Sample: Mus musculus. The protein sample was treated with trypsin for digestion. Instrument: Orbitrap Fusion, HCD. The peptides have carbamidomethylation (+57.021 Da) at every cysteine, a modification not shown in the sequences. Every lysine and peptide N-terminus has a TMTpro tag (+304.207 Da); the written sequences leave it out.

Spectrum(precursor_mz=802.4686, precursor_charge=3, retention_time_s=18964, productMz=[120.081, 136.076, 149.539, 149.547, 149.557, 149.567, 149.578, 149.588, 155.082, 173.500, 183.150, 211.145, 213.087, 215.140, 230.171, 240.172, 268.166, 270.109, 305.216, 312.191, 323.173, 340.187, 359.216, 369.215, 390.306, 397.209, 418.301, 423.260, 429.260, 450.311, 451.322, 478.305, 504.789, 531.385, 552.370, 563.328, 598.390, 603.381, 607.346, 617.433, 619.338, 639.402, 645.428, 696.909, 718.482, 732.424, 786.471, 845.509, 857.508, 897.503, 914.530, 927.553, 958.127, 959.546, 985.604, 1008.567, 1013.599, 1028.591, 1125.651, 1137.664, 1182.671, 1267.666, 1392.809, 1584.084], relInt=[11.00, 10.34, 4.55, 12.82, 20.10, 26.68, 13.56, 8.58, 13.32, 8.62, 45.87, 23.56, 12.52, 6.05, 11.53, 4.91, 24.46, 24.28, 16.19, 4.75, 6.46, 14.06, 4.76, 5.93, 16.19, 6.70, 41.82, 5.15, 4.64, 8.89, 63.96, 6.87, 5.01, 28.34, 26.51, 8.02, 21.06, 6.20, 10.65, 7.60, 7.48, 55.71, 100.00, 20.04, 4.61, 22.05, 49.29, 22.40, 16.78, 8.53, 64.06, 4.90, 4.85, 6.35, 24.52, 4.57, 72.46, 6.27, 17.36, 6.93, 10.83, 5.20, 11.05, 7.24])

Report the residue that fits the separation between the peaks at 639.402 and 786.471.
Here the gap is 147.069, a match for phenylalanine (F) with its residue mass of 147.068.

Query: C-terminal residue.
It is lysine (K).

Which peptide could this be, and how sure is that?
ILNPDGVPLGPLEFSTK (0.99)

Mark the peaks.
120.081: Imm-F
155.082: int GP
183.150: int PL-CO
211.145: int PL
213.087: int PD
268.166: int PLG
270.109: int PDG
305.216: tag ion
340.187: int PLE
390.306: a1
397.209: int GPLE
418.301: b1
451.322: y1
478.305: int PLGPL
531.385: b2
552.370: y2
563.328: y7^2
607.346: int PLGPLE
617.433: a3
639.402: y3
645.428: b3
696.909: y10^2
786.471: y4
857.508: b5
897.503: b6-NH3
914.530: b6
985.604: a7
1013.599: b7
1028.591: y6
1125.651: y7
1182.671: y8
1392.809: y10

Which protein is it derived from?
Serine/threonine-protein kinase VRK2 (Vrk2, Q8BN21), residues 312 to 328.